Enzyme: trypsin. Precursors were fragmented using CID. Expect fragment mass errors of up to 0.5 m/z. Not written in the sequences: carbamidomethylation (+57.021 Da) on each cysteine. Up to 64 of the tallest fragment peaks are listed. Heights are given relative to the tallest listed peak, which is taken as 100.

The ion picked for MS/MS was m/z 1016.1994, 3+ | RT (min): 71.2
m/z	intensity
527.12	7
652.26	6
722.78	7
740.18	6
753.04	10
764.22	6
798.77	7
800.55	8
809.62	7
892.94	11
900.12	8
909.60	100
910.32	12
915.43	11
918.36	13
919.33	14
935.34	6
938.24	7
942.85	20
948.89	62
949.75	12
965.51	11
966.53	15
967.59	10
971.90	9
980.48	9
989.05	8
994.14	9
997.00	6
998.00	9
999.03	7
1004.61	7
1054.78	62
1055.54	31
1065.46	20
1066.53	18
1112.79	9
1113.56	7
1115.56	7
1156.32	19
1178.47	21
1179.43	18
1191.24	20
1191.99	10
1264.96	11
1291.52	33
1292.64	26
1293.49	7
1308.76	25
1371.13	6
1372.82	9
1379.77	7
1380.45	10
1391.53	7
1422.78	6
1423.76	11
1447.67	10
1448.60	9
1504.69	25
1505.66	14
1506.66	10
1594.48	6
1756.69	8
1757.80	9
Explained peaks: nothing assigned
Candidate: not identified
Measured neutral mass: 3045.576 Da